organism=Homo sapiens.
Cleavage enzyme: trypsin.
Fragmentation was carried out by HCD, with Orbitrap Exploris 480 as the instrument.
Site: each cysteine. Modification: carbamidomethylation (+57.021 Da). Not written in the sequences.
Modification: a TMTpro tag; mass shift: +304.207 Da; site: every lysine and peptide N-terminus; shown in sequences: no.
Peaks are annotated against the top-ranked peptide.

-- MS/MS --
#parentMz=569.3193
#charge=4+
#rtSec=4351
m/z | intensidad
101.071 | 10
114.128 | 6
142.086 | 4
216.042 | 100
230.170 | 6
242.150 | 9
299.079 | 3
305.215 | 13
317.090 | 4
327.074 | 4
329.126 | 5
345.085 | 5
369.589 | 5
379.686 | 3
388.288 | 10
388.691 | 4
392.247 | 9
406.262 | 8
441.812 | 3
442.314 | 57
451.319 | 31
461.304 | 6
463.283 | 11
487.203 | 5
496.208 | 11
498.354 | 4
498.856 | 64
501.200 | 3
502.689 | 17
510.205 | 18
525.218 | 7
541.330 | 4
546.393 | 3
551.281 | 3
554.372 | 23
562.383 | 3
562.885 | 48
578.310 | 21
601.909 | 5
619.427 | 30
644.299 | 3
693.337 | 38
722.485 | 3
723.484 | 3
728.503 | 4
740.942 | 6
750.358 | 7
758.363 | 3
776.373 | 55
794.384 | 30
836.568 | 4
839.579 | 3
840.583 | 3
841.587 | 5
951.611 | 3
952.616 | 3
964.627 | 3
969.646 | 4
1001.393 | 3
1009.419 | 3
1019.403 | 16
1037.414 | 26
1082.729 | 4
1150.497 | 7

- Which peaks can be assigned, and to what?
  - imm. Q, 101.07
- imm. Y(ph), 216.04
- int LQ, 242.15
- cleaved tag, 305.22
- int TY(ph)-CO, 317.09
- int TY(ph)-H2O, 327.07
- int TY(ph), 345.09
- b1+, 392.25
- y2++, 442.31
- y1+, 451.32
- b2+, 463.28
- y3++, 498.86
- int LK, 546.39
- y4-NH3++, 554.37
- y4++, 562.89
- b3+, 578.31
- y5++, 619.43
- b4+, 693.34
- y6++, 740.94
- b5-H2O+, 776.37
- b5+, 794.38
- a6+, 1009.42
- b6-H2O+, 1019.40
- b6+, 1037.41
- b7+, 1150.50

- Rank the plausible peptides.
  - SADDTY(ph)LQLKK [0.99]

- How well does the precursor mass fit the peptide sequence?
  Calc. m/z 569.3195, error -0.4 ppm.